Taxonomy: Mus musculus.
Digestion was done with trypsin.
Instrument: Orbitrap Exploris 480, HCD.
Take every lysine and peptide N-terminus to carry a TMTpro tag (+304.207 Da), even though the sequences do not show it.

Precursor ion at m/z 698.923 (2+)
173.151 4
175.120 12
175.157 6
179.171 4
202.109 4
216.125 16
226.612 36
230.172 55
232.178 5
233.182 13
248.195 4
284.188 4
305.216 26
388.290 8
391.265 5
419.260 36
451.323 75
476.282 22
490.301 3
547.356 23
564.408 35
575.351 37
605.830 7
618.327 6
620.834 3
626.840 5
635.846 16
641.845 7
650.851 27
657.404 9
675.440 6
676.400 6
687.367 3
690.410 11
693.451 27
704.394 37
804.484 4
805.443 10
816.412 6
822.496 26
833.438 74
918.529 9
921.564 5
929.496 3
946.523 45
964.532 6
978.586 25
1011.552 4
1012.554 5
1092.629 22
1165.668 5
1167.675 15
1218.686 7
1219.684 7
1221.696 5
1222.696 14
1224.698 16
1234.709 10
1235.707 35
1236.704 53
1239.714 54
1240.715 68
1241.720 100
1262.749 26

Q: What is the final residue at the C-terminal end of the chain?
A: The residue is lysine (K).

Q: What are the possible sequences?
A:
1) NGVEEIK, secure

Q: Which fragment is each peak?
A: cleaved tag at 305.216, a1 at 391.265, b1 at 419.260, y1 at 451.323, b2 at 476.282, a3 at 547.356, y2 at 564.408, b3 at 575.351, y3-H2O at 675.440, a4 at 676.400, b4-NH3 at 687.367, prec-NH3(2+) at 690.410, y3 at 693.451, b4 at 704.394, y4-H2O at 804.484, a5 at 805.443, b5-NH3 at 816.412, y4 at 822.496, b5 at 833.438, a6 at 918.529, y5 at 921.564, b6-NH3 at 929.496, b6 at 946.523, y6 at 978.586

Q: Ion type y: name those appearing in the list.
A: y1, y2, y3, y4, y5 and y6.

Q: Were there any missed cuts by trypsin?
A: The peptide contains none.

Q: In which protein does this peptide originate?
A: Rho-associated protein kinase 1 (Rock1, P70335), residues 327 to 333 (shared; other genes: 1).

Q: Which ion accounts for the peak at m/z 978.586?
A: m/z 978.586 is due to y6, that is, the last 6 residues (GVEEIK), charge 1+.